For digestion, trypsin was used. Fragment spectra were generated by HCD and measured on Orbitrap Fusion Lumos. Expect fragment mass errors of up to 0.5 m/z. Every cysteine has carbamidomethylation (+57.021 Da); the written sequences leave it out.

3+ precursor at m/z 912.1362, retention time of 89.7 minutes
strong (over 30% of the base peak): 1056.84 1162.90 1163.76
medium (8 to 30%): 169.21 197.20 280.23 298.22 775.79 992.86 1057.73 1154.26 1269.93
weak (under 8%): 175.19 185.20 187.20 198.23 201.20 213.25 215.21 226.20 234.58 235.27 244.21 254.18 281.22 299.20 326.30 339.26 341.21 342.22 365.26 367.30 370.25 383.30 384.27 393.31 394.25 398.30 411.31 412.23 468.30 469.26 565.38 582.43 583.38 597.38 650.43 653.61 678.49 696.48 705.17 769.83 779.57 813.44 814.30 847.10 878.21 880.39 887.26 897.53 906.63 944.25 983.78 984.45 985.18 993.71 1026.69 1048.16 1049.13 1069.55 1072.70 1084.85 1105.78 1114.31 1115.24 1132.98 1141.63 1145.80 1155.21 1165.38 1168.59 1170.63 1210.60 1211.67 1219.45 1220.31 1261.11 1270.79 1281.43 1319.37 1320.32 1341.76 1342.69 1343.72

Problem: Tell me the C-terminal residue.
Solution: Residue: arginine (R).

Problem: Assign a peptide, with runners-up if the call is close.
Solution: {"PVTIPDKPNSEEEIVNFVEEHRR": 0.99}

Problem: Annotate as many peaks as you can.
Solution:
  1162.90 y_19^2
  1056.84 y_17^2
  298.22 b_3
  992.86 y_16^2
  280.23 b_3-H2O
  1269.93 y_21^2
  775.79 b_14^2 or y_19^3
  197.20 b_2
  169.21 a_2
  393.31 b_4-H2O
  1219.45 y_20^2
  1114.31 y_18^2
  383.30 a_4
  411.31 b_4
  175.19 y_1
  468.30 y_3
  394.25 b_4-H2O 13C
  412.23 b_4 13C

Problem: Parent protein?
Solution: Calsequestrin-1 (CASQ1, P31415), residues 239 to 261.

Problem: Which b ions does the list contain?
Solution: b2, b3 and b4.

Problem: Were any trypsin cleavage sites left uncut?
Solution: 1, on the C-terminal side of R22.

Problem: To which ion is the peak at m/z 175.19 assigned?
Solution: mz=175.19; ion=y_1; description=the last residue (R), charge 1+